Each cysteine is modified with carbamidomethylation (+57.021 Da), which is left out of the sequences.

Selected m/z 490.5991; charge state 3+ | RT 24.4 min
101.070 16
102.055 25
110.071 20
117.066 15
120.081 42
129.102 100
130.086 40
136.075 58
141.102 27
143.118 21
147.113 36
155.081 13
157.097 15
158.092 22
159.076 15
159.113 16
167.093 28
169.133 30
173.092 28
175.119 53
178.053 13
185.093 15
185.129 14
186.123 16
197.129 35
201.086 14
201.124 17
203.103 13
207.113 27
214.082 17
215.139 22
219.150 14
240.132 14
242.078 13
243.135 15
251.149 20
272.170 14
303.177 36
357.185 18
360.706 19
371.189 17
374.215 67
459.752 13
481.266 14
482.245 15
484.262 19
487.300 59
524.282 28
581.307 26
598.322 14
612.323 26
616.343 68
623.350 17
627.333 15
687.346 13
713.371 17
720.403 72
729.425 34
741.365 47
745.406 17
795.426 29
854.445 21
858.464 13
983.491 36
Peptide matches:
1) ARQQQELELAGAR	99%
Modified residues: none
Precursor error: +0.6 ppm
Explained intensity: 35%
Bonds covered: 8 of 12
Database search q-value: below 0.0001
From protein: Rho guanine nucleotide exchange factor 18 (Arhgef18, Q6P9R4)
Location: 1113-1125
Order not fixed by the main ion series: A1-Q4, G11-A12
Explained peaks: 101.07 (imm. Q) | 102.06 (imm. E) | 158.09 (y1-NH3) | 175.12 (y1) | 303.18 (y3) | 357.19 (y4-NH3) | 371.19 (b6++) | 374.22 (y4) | 484.26 (b4) | 487.30 (y5) | 612.32 (b5) | 616.34 (y6) | 713.37 (a6) | 729.43 (y7) | 741.37 (b6) | 854.45 (b7) | 858.46 (y8) | 983.49 (b8)

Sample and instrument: Biological source: Mus musculus. Sample details: material: keratinocytes; genotype: Cre-inducible TurboID-MAP3K1 transgenic. The proteins had been digested by trypsin. Instrument = Orbitrap Eclipse; fragmentation = HCD.